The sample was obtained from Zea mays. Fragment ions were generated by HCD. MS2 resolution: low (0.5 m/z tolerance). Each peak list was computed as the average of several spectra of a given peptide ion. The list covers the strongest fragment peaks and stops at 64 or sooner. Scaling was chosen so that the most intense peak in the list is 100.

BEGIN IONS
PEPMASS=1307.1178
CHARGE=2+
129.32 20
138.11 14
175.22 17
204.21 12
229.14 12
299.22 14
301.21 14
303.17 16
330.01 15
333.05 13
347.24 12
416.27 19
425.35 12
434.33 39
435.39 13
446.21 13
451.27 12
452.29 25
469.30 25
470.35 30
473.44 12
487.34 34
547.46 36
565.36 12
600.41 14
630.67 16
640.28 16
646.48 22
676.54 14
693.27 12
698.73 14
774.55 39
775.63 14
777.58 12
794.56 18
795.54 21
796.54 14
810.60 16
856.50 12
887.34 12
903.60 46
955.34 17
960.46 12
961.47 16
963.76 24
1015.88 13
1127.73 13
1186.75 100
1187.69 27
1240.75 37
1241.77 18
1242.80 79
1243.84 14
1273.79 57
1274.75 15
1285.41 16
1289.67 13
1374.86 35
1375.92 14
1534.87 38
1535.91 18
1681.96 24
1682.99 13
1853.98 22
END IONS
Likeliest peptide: STNLAIC(+57.02)GDFC(+57.02)TSPSVEGAVLSATR, 99%
Formula: C108H177N31O40S2; Share of listed intensity explained: 53%
Peaks accounted for: y12 1186.75 | y13 1273.79 | y9 903.60 | y8 774.55 | y4 434.33 | y15 1534.87 | y5 547.46 | y14 1374.86 | b5 487.34 | b5-NH3 470.35 | y12 M+1 1187.69 | b5-H2O 469.30 | y16 1681.96 | y6 646.48 | y18 1853.98 | b4 416.27 | y15 M+1 1535.91 | y1 175.22 | b3 303.17 | y13 M+1 1274.75 | b6 600.41 | y8 M+1 775.63 | y14 M+1 1375.92 | y4 M+1 435.39 | y16 M+1 1682.99 | y3 347.24